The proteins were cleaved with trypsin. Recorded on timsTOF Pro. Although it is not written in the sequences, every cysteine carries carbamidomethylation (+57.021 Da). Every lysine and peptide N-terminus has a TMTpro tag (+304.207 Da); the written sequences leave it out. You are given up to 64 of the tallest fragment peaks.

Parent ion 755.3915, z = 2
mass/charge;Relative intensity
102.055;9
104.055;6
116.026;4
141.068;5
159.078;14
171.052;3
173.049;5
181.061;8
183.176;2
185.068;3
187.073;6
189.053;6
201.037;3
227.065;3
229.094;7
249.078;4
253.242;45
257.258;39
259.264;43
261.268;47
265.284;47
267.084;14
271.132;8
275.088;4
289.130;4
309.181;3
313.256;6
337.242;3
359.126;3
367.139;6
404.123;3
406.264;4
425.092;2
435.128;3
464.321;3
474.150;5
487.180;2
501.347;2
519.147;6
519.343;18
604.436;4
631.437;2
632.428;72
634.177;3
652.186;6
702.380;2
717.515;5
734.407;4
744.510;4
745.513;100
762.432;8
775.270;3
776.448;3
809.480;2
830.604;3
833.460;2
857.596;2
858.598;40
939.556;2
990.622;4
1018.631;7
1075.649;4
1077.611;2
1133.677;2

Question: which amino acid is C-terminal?
Aspartate (D).

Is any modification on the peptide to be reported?
No, none to report.

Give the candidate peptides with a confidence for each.
* TLLLLCGGEDD [99%]

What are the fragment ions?
745.513,b4
632.428,b3
858.598,b5
519.343,b2
102.055,E immonium
1018.631,b6
652.186,y6
717.515,a4
474.150,y5-H2O
604.436,a3
406.264,b1
1075.649,b7
404.123,int. CGGE
634.177,y6-H2O
830.604,a5

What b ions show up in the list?
b1, b2, b3, b4, b5, b6 and b7.

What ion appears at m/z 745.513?
The m/z 745.513 peak is b4, meaning the first 4 residues (TLLL), charge 1+.

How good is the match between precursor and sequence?
The calculated m/z comes out at 755.3931, for an error of -2.2 ppm.

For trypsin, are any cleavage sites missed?
Zero missed sites.